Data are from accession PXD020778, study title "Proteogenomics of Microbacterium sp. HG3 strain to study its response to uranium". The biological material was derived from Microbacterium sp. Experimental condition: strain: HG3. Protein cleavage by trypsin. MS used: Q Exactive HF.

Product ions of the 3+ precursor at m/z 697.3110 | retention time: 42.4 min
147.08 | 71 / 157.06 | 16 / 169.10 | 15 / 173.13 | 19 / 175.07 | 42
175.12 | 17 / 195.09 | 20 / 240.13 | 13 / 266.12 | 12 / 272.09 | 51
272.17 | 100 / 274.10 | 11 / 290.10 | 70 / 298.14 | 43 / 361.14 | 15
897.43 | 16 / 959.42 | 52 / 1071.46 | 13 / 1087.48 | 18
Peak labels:
| m/z | ion |
|---|---|
| 147.08 | a2 |
| 157.06 | b2-H2O |
| 175.07 | b2 |
| 175.12 | y1 |
| 195.09 | int GH |
| 266.12 | int HQ |
| 272.09 | b3-H2O |
| 272.17 | y2 |
| 274.10 | int SDA |
| 290.10 | b3 |
| 361.14 | b4 |
| 959.42 | y8 |
| 1087.48 | y9 |
Best candidate: SSDAYTLAGHQGGEEWEPR - fairly confident
Mods: none
Formula: C89H128N26O33
Calculated mass: 2088.9137 Da
Share of listed intensity explained: 81%
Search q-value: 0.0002
Residues whose order the peaks leave open: Y5-H10, G12-E17